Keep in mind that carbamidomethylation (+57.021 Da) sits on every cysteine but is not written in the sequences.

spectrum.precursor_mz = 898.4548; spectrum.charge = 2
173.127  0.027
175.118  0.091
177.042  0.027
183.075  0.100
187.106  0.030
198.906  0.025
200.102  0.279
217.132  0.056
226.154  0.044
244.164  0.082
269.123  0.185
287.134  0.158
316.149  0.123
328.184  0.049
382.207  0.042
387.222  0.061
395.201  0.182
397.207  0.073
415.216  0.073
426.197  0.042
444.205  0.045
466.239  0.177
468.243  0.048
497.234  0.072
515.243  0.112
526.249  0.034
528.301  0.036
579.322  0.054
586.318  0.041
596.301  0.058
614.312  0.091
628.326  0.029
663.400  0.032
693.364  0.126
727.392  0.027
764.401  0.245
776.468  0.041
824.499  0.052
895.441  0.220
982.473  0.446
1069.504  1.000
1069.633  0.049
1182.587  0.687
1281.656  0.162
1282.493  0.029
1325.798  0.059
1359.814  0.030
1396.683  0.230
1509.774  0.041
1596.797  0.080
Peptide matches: {"AQSLDVLSSMANIAGYR": "99%"}
Modified residues: none | Cleavages seen: 14 of 16 | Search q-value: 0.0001 | Observed mass: 1794.895 Da | Residues whose order the peaks leave open: A1-Q2, G15-Y16
Peak assignments:
y1: 175.118
b2-NH3: 183.075
b2: 200.102
b3-H2O: 269.123
b3: 287.134
int(SLD): 316.149
int(LDV): 328.184
b4-H2O: 382.207
int(VLSS): 387.222
y3: 395.201
int(SLDV): 415.216
int(QSLD): 444.205
y4: 466.239
b5-H2O: 497.234
b5: 515.243
y10-H2O^2: 526.249
y5: 579.322
a6: 586.318
b6-H2O: 596.301
b6: 614.312
y6: 693.364
b7: 727.392
y7: 764.401
y8: 895.441
y9: 982.473
y10: 1069.504
y11: 1182.587
y12: 1281.656
y13: 1396.683
y14: 1509.774
y15: 1596.797

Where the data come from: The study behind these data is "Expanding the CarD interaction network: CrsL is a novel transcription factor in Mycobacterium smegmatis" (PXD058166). Species: Mycolicibacterium smegmatis. Enzyme: trypsin. The peptide ions were fragmented by HCD; the mass spectrometer was Orbitrap Fusion Lumos.